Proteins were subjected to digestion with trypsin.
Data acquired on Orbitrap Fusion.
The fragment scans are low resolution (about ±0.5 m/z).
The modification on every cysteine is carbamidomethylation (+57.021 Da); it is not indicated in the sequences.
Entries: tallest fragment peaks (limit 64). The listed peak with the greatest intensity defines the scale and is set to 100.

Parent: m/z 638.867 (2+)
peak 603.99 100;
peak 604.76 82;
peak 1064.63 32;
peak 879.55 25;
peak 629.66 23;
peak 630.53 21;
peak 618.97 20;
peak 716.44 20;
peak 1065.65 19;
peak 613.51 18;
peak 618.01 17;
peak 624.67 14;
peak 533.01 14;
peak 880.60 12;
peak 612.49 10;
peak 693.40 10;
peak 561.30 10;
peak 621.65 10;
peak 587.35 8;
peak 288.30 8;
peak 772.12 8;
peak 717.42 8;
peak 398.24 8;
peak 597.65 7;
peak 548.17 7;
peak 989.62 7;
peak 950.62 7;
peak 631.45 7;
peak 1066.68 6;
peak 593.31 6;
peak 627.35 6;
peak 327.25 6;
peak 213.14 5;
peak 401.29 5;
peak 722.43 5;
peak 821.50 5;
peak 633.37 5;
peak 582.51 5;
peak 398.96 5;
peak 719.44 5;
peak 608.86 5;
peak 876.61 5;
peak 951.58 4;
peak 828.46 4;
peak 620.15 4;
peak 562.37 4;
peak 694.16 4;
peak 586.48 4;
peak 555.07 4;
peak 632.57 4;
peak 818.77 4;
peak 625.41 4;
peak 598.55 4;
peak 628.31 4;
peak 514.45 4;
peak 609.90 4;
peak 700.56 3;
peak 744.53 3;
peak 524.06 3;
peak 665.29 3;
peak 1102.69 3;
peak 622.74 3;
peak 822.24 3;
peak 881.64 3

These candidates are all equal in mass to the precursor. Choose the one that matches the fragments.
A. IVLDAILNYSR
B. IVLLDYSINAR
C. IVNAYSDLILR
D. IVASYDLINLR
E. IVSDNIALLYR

IVNAYSDLILR, candidate C. For the b and y ions, the match counts are 7 for A, 7 for B, 17 for C, 8 for D and 5 for E.

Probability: 0.99
Marked peaks: b2 at 213.14, y2 at 288.30, b3 at 327.25, b4 at 398.24, y3 at 401.29, y4 at 514.45, y9^2 at 533.01, b5 at 561.30, b5 isotope at 562.37, y10^2 at 582.51, y5-17 at 612.49, y6 at 716.44, y6 isotope at 717.42, b8 at 876.61, y7 at 879.55, y7 isotope at 880.60, y8 at 950.62, y8 isotope at 951.58, b9 at 989.62, y9 at 1064.63, y9 isotope at 1065.65, b10 at 1102.69